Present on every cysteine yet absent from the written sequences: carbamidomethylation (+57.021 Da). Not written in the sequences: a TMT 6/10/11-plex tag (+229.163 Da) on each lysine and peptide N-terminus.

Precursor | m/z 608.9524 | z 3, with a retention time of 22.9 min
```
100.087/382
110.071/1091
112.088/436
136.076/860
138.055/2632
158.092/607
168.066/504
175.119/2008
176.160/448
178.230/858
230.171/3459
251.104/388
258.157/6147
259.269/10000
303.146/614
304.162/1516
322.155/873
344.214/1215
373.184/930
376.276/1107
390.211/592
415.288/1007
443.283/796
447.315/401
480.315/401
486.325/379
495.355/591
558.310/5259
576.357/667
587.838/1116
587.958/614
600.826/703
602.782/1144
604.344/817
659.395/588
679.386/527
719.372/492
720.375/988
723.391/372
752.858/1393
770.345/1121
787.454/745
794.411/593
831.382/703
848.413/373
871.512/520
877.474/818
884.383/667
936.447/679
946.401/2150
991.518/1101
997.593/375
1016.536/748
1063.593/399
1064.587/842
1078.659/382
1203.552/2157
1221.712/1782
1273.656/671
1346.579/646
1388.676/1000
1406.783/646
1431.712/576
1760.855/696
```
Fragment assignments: 175.12 (y1 +R), 322.16 (y2 +M[Oxidation]), 344.21 (b1 +N), 443.28 (b2 +V), 558.31 (b3 +N[Deamidated]), 877.47 (b5 +YR), 991.52 (b6 +N), 1273.66 (b9 +PAN), 1388.68 (b10 +D), 158.09 (y1-NH3), 258.16 (y2-CH4SO), 373.18 (y3-CH4SO), 770.35 (y7-CH4SO), 884.38 (y8-CH4SO), 1203.55 (y10-CH4SO), 415.29 (a2), 112.09 (imm(R-NH3)), 136.08 (imm(Y)), 230.17 (cleaved tag)
Suggested sequence: NVN[Deamidated]YRNPANDDM[Oxidation]R, probability 0.99
Modifications: deamidation on N3 and oxidation on M12; Monoisotopic mass: 1823.8424 Da; Error: -3.8 ppm; Cleavages seen: 9 of 12; Species: Bacillus subtilis; Measured neutral mass: 1823.835 Da; Residues whose order the peaks leave open: Y4-R5, P7-N9

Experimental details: Sample from Bacillus subtilis PY79. The sample: strain: PY79; material: mature spores; extract: high pH reversed-phase peptide fraction; fraction: 1. The proteins had been digested by trypsin. MS instrument: Orbitrap Fusion.